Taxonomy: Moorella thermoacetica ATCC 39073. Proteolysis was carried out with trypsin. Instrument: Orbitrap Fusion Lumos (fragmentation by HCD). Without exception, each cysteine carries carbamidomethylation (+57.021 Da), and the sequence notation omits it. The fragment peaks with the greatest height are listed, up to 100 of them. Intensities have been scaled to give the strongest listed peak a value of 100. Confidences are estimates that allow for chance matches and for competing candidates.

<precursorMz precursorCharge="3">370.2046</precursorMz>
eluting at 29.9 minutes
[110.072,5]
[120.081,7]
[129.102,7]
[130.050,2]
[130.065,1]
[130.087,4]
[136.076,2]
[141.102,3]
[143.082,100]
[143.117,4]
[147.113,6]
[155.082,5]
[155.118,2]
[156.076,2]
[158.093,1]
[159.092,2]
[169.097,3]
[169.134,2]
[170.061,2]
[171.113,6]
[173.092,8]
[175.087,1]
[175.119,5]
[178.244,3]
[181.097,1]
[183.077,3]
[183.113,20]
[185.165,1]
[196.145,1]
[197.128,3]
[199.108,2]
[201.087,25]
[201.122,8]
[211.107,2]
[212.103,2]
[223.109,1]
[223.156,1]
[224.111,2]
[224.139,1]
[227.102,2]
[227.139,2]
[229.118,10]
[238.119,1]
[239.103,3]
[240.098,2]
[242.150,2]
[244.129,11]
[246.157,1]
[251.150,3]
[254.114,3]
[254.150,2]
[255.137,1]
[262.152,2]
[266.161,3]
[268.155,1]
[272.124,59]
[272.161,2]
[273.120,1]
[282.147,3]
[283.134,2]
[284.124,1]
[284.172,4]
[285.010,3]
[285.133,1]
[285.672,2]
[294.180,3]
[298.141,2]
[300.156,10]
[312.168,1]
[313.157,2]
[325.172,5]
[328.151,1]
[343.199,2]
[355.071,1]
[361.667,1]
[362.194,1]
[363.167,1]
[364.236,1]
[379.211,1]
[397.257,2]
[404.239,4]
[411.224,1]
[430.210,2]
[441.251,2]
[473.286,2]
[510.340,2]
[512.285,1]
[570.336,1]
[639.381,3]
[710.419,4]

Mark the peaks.
y1 +K: 147.113
y2 +H: 284.172
y3 +L: 397.257
y4 +L: 510.340
y5 +E: 639.381
y6 +A: 710.419
y7 2+ +P: 404.239
b2 +EA: 201.087
y1-H2O: 129.102
y1-NH3: 130.087
y2-H2O: 266.161
b2-H2O: 183.077
b3-H2O: 284.124
a2: 173.092
H immonium: 110.072

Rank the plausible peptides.
EATPAELLHK
Match confidence: 0.99

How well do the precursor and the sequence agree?
The calculated m/z is 370.2048, so the error is -0.4 ppm.

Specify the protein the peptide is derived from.
Stage 0 sporulation protein A homolog (Moth_0692, Q2RKM8), residues 133 to 142; it is shared, with other genes numbering 1.